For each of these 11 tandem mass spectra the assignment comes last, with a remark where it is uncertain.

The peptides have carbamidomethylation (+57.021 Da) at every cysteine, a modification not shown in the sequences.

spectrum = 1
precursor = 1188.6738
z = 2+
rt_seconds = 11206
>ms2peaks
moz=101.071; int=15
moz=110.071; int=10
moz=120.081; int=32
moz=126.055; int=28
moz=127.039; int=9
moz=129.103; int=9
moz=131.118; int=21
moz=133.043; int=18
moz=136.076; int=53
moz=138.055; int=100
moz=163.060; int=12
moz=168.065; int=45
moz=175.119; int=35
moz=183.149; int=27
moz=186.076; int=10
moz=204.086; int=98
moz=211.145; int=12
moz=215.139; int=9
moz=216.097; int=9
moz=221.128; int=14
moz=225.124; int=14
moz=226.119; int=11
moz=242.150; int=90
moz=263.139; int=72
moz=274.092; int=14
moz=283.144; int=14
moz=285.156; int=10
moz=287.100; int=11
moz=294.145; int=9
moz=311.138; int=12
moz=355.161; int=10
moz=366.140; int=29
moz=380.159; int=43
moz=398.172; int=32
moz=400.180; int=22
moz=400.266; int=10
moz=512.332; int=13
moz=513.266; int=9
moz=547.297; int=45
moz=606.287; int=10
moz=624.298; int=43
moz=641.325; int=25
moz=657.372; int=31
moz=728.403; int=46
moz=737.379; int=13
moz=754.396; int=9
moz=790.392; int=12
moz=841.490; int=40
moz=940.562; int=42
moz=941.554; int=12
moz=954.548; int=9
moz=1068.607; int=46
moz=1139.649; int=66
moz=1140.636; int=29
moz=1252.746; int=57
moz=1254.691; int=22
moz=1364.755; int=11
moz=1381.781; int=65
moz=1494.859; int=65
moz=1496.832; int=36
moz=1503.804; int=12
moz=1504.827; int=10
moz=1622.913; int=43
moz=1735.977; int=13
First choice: LQLN(+0.98)GNLQLELAQVLAQERPK
Estimated probability: 80%
Next best: LQLNGN(+0.98)LQLELAQVLAQERPK (prob. 15%)
The site of the modification is ambiguous.
From protein: Fatty acid synthase (FASN, P49327)
Residues: 1188-1208
Neutral mass: 2375.333 Da
Fragment matches (top candidate):
- 400.266: y_3
- 657.372: y_5
- 728.403: y_6
- 841.490: y_7
- 940.562: y_8
- 1068.607: y_9
- 1139.649: y_10
- 1252.746: y_11
- 1381.781: y_12
- 1494.859: y_13
- 1622.913: y_14
- 242.150: b_2
- 641.325: b_6
- 129.103: y_1-18
- 1364.755: y_12-17
- 225.124: b_2-17
- 624.298: b_6-17
- 737.379: b_7-17
- 285.156: internal-GNL
- 287.100: internal-N(+0.98)GN
- 400.180: internal-LN(+0.98)GN
- 101.071: immonium Q

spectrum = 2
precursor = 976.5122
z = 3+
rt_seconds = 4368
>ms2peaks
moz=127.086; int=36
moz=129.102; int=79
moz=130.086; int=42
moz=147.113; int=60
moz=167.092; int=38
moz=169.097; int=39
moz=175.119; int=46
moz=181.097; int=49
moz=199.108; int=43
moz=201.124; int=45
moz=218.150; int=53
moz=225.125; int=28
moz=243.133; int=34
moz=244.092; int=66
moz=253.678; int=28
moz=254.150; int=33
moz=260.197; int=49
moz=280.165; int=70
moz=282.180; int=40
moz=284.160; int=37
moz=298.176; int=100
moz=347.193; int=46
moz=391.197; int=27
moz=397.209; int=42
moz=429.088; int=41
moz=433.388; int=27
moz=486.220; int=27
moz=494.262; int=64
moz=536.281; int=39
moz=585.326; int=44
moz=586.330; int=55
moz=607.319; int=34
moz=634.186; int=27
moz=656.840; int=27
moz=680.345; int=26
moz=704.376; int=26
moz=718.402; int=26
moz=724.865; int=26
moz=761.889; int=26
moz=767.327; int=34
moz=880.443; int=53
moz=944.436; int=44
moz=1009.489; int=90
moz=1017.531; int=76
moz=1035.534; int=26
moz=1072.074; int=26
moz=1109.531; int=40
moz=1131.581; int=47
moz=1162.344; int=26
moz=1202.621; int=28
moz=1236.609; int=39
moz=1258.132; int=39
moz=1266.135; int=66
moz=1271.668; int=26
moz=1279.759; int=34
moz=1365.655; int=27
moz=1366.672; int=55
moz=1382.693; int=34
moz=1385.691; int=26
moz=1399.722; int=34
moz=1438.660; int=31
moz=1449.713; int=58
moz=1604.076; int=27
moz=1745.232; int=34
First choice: VPTVPPRPGSSLSSSIENLESEAVFEAK
Estimated probability: 90%
Modified residues: none
Matched intensity: 37%
From protein: Striated muscle preferentially expressed protein kinase (SPEG, Q15772)
Residues: 2309-2336
Neutral mass: 2926.515 Da
Fragment matches:
- 147.113: y_1
- 218.150: y_2
- 347.193: y_3
- 494.262: y_4
- 397.209: y_7^2
- 880.443: y_8
- 1009.489: y_9
- 1236.609: y_11
- 1365.655: y_12
- 1266.135: y_24^2
- 298.176: b_3
- 129.102: y_1-18
- 130.086: y_1-17
- 201.124: y_2-17
- 280.165: b_3-18
- 586.330: b_12-17^2
- 1382.693: b_27-17^2
- 486.220: internal-ENLE

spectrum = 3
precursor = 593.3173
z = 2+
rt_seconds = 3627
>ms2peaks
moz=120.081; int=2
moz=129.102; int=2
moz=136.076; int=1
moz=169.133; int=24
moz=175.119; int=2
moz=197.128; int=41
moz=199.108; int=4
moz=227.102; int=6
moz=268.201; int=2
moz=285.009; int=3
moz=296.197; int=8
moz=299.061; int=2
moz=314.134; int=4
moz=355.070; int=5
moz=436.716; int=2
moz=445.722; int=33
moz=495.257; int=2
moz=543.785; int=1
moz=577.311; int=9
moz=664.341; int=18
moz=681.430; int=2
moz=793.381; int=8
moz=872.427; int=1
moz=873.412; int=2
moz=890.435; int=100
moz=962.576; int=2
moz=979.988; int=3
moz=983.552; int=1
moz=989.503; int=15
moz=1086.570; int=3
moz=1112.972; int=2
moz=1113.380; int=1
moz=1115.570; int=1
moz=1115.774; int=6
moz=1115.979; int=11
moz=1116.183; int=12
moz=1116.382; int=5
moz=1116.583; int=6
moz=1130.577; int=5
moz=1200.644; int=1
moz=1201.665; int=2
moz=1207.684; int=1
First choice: VPVPESPAFSR
Estimated probability: 99%
Modified residues: none
Matched intensity: 79%
From protein: Killer cell lectin-like receptor subfamily G member 2 (KLRG2, A4D1S0)
Residues: 153-163
Neutral mass: 1184.620 Da
Fragment matches:
- 175.119: y_1
- 577.311: y_5
- 664.341: y_6
- 793.381: y_7
- 890.435: y_8
- 445.722: y_8^2
- 989.503: y_9
- 495.257: y_9^2
- 543.785: y_10^2
- 197.128: b_2
- 296.197: b_3
- 872.427: y_8-18
- 873.412: y_8-17
- 436.716: y_8-18^2
- 169.133: a_2
- 268.201: a_3
- 199.108: internal-PE-28
- 227.102: internal-PE
- 314.134: internal-PES
- 120.081: immonium F

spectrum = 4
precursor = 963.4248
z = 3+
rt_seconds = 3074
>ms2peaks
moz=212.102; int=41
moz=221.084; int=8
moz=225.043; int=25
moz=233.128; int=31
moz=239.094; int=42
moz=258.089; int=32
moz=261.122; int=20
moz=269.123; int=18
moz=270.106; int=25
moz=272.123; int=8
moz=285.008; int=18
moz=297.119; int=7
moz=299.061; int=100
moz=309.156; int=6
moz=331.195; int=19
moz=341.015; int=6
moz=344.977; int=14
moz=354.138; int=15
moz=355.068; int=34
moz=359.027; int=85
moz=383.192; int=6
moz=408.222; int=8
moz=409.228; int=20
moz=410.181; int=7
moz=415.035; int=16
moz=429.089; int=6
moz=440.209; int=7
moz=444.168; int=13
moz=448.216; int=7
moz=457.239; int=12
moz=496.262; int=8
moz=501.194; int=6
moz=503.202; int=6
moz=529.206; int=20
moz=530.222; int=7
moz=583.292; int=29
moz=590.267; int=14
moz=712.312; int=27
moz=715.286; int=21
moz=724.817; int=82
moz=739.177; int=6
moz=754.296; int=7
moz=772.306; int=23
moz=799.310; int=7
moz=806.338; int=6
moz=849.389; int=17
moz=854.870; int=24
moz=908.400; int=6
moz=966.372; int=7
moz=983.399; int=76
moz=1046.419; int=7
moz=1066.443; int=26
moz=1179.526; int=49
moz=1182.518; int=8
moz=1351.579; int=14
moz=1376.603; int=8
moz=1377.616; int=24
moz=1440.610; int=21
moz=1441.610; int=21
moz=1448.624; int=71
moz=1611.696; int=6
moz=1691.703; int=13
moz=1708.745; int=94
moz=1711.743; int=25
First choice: SPSPCWGPNPVPYPGDLGCHESSPHR as its M+1 isotope
Estimated probability: 90%
Modified residues: only the fixed ones
Matched intensity: 61%
From protein: Keratinocyte proline-rich protein (KPRP, Q5T749)
Residues: 497-522
Neutral mass: 2887.253 Da (M+1 peak)
Fragment matches:
- 409.228: y_3
- 496.262: y_4
- 583.292: y_5
- 849.389: y_7
- 1066.443: y_9
- 590.267: y_10^2
- 1351.579: y_12
- 1448.624: y_13
- 724.817: y_13^2
- 1611.696: y_14
- 806.338: y_14^2
- 854.870: y_15^2
- 272.123: b_3
- 529.206: b_5
- 715.286: b_6
- 772.306: b_7
- 983.399: b_9
- 1179.526: b_11
- 1708.745: b_16
- 754.296: b_7-18
- 966.372: b_9-17
- 1691.703: b_16-17
- 212.102: internal-PN
- 233.128: internal-PY-28
- 258.089: internal-PC
- 261.122: internal-PY
- 269.123: internal-GPN
- 270.106: internal-PGD
- 309.156: internal-PNP
- 354.138: internal-HES
- 383.192: internal-PGDL
- 408.222: internal-PNPV
- 440.209: internal-PGDLG
- 444.168: internal-PCW
- 457.239: internal-PVPY
- 530.222: internal-PYPGD

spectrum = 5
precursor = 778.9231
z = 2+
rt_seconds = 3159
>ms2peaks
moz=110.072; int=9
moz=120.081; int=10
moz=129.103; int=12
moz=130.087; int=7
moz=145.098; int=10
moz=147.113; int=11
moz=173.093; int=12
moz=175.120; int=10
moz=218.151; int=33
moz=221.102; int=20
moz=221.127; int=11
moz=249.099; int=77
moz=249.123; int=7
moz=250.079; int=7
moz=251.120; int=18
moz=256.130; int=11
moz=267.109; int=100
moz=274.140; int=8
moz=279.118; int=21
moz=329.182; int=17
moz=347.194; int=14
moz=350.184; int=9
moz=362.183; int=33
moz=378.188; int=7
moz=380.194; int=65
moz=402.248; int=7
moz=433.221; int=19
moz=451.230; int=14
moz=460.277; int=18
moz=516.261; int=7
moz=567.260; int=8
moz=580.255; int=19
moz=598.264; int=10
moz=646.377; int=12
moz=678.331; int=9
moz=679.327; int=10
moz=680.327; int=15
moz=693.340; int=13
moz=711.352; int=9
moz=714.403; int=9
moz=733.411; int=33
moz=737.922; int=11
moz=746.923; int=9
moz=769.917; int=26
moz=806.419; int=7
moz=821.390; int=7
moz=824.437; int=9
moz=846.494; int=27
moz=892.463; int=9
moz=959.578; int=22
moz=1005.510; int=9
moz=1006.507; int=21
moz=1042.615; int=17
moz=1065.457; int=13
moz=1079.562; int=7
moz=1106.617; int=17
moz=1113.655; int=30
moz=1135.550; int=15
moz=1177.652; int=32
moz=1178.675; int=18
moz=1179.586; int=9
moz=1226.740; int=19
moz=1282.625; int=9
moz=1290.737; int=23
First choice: EHLAM(+15.99)LLSSVLEAK
Estimated probability: 99%
Modified residues: oxidation on M5
Matched intensity: 71%
From protein: TNF receptor-associated factor 2 (TRAF2, Q12933)
Residues: 242-255
Neutral mass: 1555.832 Da
Fragment matches:
- 147.113: y_1
- 218.151: y_2
- 347.194: y_3
- 460.277: y_4
- 646.377: y_6
- 733.411: y_7
- 846.494: y_8
- 959.578: y_9
- 1106.617: y_10
- 1177.652: y_11
- 1290.737: y_12
- 714.403: y_13^2
- 267.109: b_2
- 380.194: b_3
- 451.230: b_4
- 598.264: b_5
- 711.352: b_6
- 824.437: b_7
- 129.103: y_1-18
- 130.087: y_1-17
- 329.182: y_3-18
- 1042.615: y_10-64
- 1113.655: y_11-64
- 1226.740: y_12-64
- 249.099: b_2-18
- 362.183: b_3-18
- 433.221: b_4-18
- 580.255: b_5-18
- 693.340: b_6-18
- 806.419: b_7-18
- 1079.562: b_10-18
- 746.923: precursor-64^2
- 769.917: precursor-18^2
- 256.130: internal-SSV-18
- 274.140: internal-SSV
- 110.072: immonium H

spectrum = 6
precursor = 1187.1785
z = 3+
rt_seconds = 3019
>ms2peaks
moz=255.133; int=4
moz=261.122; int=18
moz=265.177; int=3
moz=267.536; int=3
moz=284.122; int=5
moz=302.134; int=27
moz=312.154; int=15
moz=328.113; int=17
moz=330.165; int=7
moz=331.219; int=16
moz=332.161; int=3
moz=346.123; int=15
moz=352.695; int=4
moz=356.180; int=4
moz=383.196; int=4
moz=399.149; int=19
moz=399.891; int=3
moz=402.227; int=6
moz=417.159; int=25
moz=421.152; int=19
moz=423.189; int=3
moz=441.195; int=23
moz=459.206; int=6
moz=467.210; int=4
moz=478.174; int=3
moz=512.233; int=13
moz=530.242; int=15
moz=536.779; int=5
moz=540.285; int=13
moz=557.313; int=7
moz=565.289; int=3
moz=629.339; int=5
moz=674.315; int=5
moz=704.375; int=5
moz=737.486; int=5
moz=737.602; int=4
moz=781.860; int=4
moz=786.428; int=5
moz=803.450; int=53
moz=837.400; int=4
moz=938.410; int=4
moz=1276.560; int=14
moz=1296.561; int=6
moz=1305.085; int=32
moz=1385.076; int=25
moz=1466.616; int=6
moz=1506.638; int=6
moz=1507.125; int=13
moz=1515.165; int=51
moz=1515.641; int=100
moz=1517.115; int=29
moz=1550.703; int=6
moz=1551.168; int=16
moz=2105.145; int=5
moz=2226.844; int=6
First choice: LDTEAPYCGPSSYNQGQESGAGCGPGDVFPERR as its M+1 isotope
Estimated probability: 90%
Modified residues: only the fixed ones
Matched intensity: 53%
From protein: Keratinocyte proline-rich protein (KPRP, Q5T749)
Residues: 523-555
Neutral mass: 3558.514 Da (M+1 peak)
Fragment matches:
- 331.219: y_2
- 557.313: y_4
- 704.375: y_5
- 352.695: y_5^2
- 803.450: y_6
- 402.227: y_6^2
- 536.779: y_9^2
- 565.289: y_10^2
- 1276.560: y_24^2
- 1385.076: y_26^2
- 1466.616: y_27^2
- 330.165: b_3
- 459.206: b_4
- 530.242: b_5
- 540.285: y_4-17
- 786.428: y_6-17
- 1296.561: y_25-17^2
- 1506.638: y_28-17^2
- 312.154: b_3-18
- 441.195: b_4-18
- 512.233: b_5-18
- 261.122: internal-PY
- 284.122: internal-TEA-18
- 302.134: internal-TEA
- 328.113: internal-DTE-18
- 332.161: internal-APY
- 346.123: internal-DTE
- 417.159: internal-DTEA
- 421.152: internal-PYC
- 478.174: internal-PYCG

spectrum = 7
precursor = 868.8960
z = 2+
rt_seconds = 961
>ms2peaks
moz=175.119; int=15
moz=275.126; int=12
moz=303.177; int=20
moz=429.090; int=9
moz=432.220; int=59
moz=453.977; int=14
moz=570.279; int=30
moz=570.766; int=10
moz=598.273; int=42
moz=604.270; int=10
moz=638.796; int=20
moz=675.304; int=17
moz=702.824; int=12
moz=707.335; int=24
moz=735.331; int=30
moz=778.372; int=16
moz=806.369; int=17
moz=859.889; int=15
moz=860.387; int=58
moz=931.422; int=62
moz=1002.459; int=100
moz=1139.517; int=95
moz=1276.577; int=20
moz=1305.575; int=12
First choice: FGQGAHHAAGQAGN(+0.98)EAGR
Estimated probability: 99%
Modified residues: deamidation on N14
Matched intensity: 95%
From protein: Suprabasin (SBSN, Q6UWP8)
Neutral mass: 1735.777 Da
Fragment matches:
- 175.119: y_1
- 303.177: y_3
- 432.220: y_4
- 604.270: y_6
- 675.304: y_7
- 860.387: y_9
- 931.422: y_10
- 1002.459: y_11
- 1139.517: y_12
- 1276.577: y_13
- 638.796: y_13^2
- 702.824: y_15^2
- 598.273: b_6
- 735.331: b_7
- 806.369: b_8
- 1305.575: b_14
- 570.279: a_6
- 707.335: a_7
- 778.372: a_8
- 859.889: precursor-18^2
- 275.126: internal-HH

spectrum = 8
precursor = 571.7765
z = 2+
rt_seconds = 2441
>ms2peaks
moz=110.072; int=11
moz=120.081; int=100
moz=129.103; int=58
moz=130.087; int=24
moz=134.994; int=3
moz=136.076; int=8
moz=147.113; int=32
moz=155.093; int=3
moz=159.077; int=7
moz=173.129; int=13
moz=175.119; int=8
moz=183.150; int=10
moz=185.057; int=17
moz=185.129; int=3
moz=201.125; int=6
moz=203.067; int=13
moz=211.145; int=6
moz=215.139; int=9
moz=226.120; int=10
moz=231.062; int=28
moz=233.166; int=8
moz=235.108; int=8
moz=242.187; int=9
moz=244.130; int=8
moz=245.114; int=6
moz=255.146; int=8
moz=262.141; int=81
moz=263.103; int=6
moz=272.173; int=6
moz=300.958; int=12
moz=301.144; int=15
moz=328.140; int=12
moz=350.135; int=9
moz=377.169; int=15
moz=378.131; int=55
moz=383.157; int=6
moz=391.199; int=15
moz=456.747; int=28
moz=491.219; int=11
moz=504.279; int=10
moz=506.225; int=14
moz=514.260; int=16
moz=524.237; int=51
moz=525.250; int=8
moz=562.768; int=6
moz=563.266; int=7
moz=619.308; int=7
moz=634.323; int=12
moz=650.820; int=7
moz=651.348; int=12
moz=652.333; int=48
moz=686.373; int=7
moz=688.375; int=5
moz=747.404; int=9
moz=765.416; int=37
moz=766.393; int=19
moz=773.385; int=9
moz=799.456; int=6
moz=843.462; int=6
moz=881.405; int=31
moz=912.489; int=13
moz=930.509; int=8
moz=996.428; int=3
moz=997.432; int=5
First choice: DDFLKFDDK
Estimated probability: 99%
Modified residues: none
Matched intensity: 73%
From protein: Cytochrome P450 7B1 (CYP7B1, O75881)
Residues: 214-222
Neutral mass: 1141.538 Da
Fragment matches:
- 147.113: y_1
- 262.141: y_2
- 377.169: y_3
- 524.237: y_4
- 652.333: y_5
- 765.416: y_6
- 912.489: y_7
- 456.747: y_7^2
- 514.260: y_8^2
- 231.062: b_2
- 378.131: b_3
- 491.219: b_4
- 619.308: b_5
- 881.405: b_7
- 996.428: b_8
- 129.103: y_1-18
- 130.087: y_1-17
- 244.130: y_2-18
- 245.114: y_2-17
- 506.225: y_4-18
- 634.323: y_5-18
- 747.404: y_6-18
- 203.067: a_2
- 350.135: a_3
- 562.768: precursor-18^2
- 563.266: precursor-17^2
- 235.108: internal-DF-28
- 242.187: internal-LK
- 263.103: internal-DF
- 391.199: internal-KFD
- 120.081: immonium F

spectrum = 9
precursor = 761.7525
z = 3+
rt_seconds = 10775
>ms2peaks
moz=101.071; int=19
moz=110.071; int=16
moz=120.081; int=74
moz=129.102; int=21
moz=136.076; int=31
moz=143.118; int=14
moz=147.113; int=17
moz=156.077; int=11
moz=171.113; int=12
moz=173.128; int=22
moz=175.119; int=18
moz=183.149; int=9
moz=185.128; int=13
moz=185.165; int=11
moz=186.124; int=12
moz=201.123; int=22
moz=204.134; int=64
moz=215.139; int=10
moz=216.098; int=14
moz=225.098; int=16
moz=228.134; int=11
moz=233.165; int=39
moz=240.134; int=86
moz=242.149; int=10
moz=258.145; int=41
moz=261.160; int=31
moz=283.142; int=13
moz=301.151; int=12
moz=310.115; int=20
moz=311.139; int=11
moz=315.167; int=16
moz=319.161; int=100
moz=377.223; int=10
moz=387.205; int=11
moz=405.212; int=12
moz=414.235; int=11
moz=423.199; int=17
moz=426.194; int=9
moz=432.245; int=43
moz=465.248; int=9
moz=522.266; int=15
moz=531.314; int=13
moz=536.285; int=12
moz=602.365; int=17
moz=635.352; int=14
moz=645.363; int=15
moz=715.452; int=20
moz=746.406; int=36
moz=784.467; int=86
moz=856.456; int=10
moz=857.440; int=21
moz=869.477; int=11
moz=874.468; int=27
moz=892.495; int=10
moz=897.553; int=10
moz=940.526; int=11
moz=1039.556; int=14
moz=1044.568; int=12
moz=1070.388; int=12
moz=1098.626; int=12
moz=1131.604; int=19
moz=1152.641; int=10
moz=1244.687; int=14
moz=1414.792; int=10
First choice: GSLFLVDHGILSGIQTNVIN(+0.98)GK
Estimated probability: 99%
Modified residues: deamidation on N20
Matched intensity: 71%
From protein: Polyunsaturated fatty acid lipoxygenase ALOX15B (ALOX15B, O15296)
Residues: 285-306
Neutral mass: 2282.236 Da
Fragment matches:
- 147.113: y_1
- 204.134: y_2
- 319.161: y_3
- 432.245: y_4
- 531.314: y_5
- 645.363: y_6
- 746.406: y_7
- 874.468: y_8
- 1044.568: y_10
- 1131.604: y_11
- 1244.687: y_12
- 1414.792: y_14
- 258.145: b_3
- 405.212: b_4
- 1039.556: b_10
- 1152.641: b_11
- 129.102: y_1-18
- 186.124: y_2-18
- 301.151: y_3-18
- 414.235: y_4-18
- 856.456: y_8-18
- 857.440: y_8-17
- 240.134: b_3-18
- 387.205: b_4-18
- 143.118: internal-GI-28
- 171.113: internal-GI
- 173.128: internal-SL-28
- 201.123: internal-SL
- 216.098: internal-TN
- 233.165: internal-LF-28
- 242.149: internal-IQ
- 261.160: internal-LF
- 310.115: internal-DHG
- 315.167: internal-TNV
- 423.199: internal-DHGI
- 465.248: internal-LVDH
- 101.071: immonium Q
- 110.071: immonium H
- 120.081: immonium F

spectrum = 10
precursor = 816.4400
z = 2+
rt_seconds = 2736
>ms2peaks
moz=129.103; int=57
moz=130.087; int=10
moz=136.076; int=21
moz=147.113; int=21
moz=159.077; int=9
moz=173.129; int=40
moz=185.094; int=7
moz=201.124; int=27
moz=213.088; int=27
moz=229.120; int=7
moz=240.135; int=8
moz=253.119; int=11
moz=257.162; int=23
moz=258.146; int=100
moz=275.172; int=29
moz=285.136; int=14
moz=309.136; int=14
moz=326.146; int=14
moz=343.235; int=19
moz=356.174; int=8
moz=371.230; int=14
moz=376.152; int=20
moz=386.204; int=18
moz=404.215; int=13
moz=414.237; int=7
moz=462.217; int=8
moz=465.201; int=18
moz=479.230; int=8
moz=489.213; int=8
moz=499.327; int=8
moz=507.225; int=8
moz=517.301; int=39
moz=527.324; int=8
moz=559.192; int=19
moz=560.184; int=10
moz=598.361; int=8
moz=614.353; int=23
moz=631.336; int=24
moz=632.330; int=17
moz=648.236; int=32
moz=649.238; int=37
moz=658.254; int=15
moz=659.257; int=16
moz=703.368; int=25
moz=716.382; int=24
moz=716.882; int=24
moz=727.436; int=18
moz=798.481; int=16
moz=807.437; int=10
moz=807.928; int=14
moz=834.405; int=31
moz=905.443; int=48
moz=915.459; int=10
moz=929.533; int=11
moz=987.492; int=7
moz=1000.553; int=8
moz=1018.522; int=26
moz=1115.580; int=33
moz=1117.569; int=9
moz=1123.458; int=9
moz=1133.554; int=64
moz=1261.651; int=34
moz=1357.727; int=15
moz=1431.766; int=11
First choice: SIGLKDLAMADLEQK
Estimated probability: 99%
Modified residues: none
Matched intensity: 67%
From protein: TNF receptor-associated factor 2 (TRAF2, Q12933)
Residues: 327-341
Neutral mass: 1630.865 Da
Fragment matches:
- 147.113: y_1
- 275.172: y_2
- 404.215: y_3
- 517.301: y_4
- 632.330: y_5
- 703.368: y_6
- 834.405: y_7
- 905.443: y_8
- 1018.522: y_9
- 1133.554: y_10
- 1261.651: y_11
- 1431.766: y_13
- 716.382: y_13^2
- 201.124: b_2
- 258.146: b_3
- 371.230: b_4
- 499.327: b_5
- 614.353: b_6
- 727.436: b_7
- 798.481: b_8
- 1000.553: b_10
- 1115.580: b_11
- 129.103: y_1-18
- 130.087: y_1-17
- 257.162: y_2-18
- 386.204: y_3-18
- 240.135: b_3-18
- 173.129: a_2
- 343.235: a_4
- 807.437: precursor-18^2
- 807.928: precursor-17^2
- 229.120: internal-DL
- 414.237: internal-GLKD
- 716.882: y_13^2+i

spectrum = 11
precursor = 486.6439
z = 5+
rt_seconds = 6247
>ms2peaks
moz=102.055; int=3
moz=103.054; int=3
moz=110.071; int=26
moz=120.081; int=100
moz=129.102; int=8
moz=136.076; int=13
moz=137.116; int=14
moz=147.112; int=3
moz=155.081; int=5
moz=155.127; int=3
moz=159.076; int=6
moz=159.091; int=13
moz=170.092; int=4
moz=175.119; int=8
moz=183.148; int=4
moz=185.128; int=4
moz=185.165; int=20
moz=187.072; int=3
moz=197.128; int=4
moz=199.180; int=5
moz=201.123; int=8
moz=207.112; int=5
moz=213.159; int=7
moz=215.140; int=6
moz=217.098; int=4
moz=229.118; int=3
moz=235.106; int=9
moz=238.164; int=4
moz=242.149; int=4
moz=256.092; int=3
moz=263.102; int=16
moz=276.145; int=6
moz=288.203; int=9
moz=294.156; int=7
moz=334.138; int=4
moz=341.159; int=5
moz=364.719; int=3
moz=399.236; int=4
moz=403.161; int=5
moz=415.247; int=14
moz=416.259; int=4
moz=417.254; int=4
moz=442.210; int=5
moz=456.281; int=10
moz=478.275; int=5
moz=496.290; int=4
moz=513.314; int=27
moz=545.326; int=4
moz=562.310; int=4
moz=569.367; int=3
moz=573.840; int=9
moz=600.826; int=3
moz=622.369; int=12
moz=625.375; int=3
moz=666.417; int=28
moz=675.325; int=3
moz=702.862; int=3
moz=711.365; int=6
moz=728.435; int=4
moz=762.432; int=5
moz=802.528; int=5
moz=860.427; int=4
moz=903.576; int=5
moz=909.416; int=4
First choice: FDASFFGVHPKQAHTMDPQLR
Estimated probability: 90%
Modified residues: none
Matched intensity: 46%
From protein: Fatty acid synthase (FASN, P49327)
Residues: 60-80
Neutral mass: 2428.183 Da
Fragment matches:
- 175.119: y_1
- 288.203: y_2
- 416.259: y_3
- 513.314: y_4
- 860.427: y_7
- 711.365: y_12^2
- 263.102: b_2
- 334.138: b_3
- 399.236: y_3-17
- 496.290: y_4-17
- 702.862: y_12-17^2
- 403.161: b_4-18
- 235.106: a_2
- 159.076: internal-AS
- 187.072: internal-DA
- 242.149: internal-QL
- 294.156: internal-GVH
- 562.310: internal-PKQAH
- 110.071: immonium H
- 120.081: immonium F

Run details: Material from Homo sapiens was analysed. Digestion protease: trypsin. The experiment used HCD for fragmentation.